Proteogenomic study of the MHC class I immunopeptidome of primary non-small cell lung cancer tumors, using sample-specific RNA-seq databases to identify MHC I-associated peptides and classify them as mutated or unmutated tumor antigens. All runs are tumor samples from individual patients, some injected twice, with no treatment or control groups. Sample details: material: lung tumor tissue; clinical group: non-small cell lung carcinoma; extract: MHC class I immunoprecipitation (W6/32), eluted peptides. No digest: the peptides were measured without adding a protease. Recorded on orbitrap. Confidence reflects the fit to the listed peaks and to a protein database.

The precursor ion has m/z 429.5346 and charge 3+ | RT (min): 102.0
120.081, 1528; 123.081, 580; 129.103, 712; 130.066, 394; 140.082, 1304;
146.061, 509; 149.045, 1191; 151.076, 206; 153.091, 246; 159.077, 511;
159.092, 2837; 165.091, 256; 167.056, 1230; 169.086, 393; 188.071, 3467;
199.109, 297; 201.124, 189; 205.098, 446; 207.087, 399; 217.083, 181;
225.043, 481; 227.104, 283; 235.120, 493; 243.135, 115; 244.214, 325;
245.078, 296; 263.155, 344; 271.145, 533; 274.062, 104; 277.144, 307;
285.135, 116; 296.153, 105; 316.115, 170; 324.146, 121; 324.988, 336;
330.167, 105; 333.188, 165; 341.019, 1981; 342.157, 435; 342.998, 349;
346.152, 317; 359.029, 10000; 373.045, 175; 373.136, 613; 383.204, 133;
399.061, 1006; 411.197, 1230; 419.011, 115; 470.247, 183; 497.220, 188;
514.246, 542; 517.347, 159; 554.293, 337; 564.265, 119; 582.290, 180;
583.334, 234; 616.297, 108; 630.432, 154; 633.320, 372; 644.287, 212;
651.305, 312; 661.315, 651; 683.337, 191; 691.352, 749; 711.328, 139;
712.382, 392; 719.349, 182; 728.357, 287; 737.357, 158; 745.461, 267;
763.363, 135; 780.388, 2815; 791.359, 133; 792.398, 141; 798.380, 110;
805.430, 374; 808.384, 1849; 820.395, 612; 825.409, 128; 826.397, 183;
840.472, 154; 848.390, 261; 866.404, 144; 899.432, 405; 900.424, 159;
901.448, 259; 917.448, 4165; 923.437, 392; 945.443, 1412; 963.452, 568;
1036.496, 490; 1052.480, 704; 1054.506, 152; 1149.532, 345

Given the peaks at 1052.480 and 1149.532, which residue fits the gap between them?
The interval measures 97.052 and matches proline (P), residue mass 97.053.

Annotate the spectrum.
205.10 y1+, 342.16 y2+, 792.40 y5+, 923.44 y6+, 1052.48 y7+, 1149.53 y8+, 235.12 b2+, 651.31 b5+, 798.38 b6+, 945.44 b7+, 324.15 y2-H2O+, 346.15 b3-H2O+, 917.45 a7+, 120.08 imm(F), 159.09 imm(W)

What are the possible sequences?
HPEMRFFHW (confidence 99%)